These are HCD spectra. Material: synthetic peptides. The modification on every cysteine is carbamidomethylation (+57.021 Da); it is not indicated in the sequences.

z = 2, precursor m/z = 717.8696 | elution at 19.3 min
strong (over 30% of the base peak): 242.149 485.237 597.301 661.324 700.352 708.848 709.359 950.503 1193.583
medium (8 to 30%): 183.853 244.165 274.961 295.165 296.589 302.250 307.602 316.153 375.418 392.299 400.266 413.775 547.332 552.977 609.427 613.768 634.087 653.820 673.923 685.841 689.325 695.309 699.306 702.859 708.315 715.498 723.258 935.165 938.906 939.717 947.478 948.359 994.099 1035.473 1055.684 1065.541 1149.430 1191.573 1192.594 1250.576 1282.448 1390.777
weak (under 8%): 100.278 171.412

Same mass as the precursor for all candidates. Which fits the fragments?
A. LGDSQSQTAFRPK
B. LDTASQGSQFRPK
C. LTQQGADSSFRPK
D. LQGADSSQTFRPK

Chosen: D (LQGADSSQTFRPK). Matches (b and y ions) = 6 for A, 6 for B, 6 for C and 12 for D.

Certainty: almost certain
Identified fragments: 242.149: b2+, 244.165: y2+, 400.266: y3+, 485.237: b5+, 547.332: y4+, 597.301: y11++, 661.324: y12++, 709.359: precursor-NH3++, 950.503: y8+, 1035.473: b10+, 1065.541: y9+, 1191.573: b11+, 1193.583: y11+